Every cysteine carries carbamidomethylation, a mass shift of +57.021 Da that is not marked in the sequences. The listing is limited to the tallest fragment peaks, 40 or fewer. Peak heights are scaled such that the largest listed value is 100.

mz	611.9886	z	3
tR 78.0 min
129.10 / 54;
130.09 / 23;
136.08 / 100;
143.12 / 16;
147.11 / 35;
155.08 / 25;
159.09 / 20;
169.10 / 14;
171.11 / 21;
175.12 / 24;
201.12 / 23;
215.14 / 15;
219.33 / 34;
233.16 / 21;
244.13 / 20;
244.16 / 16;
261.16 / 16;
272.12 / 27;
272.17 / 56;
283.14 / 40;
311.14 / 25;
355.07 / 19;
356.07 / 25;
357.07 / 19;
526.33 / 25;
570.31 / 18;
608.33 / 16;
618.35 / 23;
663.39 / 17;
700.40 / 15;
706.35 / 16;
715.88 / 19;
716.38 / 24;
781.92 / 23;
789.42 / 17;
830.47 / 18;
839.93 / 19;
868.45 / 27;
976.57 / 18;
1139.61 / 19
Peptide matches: {"DGVYFLYEALHGPPKK": 0.90}
Modified residues: none
Elemental formula: C88H128N20O23
Calculated mass: 1832.9461 Da
Intensity explained: 42%
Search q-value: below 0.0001
Precursor neutral mass: 1832.944 Da
Order not fixed by the main ion series: D1-V3, F5-L6, E8-L10, G12-K15
Fragment annotation: y1 = 147.11 | y5 = 526.33 | y6 = 663.39 | y9 = 976.57 | y10 = 1139.61 | y10++ = 570.31 | y12++ = 700.40 | y13++ = 781.92 | b3 = 272.12 | y1-H2O = 129.10 | y1-NH3 = 130.09 | y11-NH3++ = 618.35 | a3 = 244.13 | imm(Y) = 136.08

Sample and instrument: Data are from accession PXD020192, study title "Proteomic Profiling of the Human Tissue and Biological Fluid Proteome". The sample material stems from Homo sapiens. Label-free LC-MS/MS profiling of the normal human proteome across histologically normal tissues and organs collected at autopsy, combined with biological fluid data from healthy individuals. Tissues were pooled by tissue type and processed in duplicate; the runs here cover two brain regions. Pulverized frozen autopsy tissue extracted with 0.2% RapiGest in ammonium bicarbonate, pooled by tissue type, reduced with DTT, alkylated with iodoacetamide, trypsin digested; label-free LC-MS/MS on Q Exactive HF-X. Proteins were proteolysed with trypsin. Tandem mass spectra were obtained by HCD.